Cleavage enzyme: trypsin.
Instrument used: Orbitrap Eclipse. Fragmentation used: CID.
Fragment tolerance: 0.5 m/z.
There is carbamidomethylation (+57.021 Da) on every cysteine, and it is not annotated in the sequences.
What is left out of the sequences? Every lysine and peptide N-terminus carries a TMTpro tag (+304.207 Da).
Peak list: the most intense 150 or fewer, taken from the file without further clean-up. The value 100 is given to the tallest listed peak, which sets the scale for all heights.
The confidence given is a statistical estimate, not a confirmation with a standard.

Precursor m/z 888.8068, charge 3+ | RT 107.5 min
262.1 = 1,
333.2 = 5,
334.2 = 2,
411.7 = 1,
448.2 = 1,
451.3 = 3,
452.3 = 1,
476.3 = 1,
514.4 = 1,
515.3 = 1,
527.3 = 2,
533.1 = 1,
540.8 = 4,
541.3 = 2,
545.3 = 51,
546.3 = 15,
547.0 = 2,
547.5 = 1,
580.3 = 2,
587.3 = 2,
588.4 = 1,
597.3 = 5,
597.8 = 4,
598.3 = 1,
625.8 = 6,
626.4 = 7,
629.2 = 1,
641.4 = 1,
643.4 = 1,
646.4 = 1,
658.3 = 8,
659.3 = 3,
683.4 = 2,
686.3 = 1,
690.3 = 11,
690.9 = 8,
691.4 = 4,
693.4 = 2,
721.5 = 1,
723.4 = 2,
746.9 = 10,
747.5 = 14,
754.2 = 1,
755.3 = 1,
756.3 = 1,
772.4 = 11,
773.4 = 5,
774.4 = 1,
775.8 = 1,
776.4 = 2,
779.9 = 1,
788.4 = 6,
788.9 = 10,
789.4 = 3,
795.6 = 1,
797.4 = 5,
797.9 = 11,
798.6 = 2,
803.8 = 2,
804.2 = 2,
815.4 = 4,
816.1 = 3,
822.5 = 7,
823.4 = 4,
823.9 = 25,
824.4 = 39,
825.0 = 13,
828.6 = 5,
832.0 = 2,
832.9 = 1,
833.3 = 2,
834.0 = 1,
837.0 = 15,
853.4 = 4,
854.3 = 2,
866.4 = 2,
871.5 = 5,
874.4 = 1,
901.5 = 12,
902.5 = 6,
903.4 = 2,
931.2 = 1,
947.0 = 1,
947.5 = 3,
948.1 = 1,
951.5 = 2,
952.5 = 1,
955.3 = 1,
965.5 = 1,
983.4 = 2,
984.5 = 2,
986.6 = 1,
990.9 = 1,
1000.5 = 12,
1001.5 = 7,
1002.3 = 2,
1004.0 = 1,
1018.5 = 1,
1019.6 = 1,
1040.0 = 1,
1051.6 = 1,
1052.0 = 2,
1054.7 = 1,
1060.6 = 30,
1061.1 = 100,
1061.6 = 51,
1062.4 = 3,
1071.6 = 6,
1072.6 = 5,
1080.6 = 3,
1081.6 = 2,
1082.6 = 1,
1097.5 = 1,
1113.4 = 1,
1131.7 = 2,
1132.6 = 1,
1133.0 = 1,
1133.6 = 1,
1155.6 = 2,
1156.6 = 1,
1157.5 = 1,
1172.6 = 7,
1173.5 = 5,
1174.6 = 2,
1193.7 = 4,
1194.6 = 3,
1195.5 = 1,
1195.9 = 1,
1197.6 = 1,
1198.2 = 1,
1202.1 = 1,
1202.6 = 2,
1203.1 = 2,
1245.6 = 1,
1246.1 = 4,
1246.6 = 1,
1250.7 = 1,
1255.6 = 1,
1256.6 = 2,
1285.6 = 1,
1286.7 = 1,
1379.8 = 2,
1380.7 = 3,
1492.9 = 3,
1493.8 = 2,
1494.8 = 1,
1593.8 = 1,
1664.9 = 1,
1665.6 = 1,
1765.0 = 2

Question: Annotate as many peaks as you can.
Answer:
y3 +ASR 333.2
y5 +PD 545.3
y6 +L 658.3
y7 +N 772.4
y8 +E 901.5
y8 2+ 451.3
y9 +V 1000.5
y10 +A 1071.6
y11 +T 1172.6
b5 822.5
b7 +EE 1080.6
b8 +L 1193.7
b10 2+ +GE 690.3
b11 +I 1492.9
b11 2+ 746.9
b12 2+ +T 797.4
b17 2+ 1060.6
b13-H2O 2+ 824.4
b12-H2O 2+ or b12-NH3 2+ 788.9
y5 13C 546.3
y6 13C 659.3
y7 13C 773.4
b5 13C 823.4
y8 13C 902.5
y9 13C 1001.5
b7 13C 1081.6
y11 13C 1173.5
b8 13C 1194.6
b11 13C 1493.8

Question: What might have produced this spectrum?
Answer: FTGIVEELGEITAVENLPDASR
Match probability: 0.99
Other contenders: none found

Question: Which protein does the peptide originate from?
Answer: Riboflavin synthase (KY5_1193c, A0A291Q3A3), residues 2 to 23.

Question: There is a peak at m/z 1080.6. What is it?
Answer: The peak at m/z 1080.6 comes from b7, that is, the first 7 residues (FTGIVEE), charge 1+.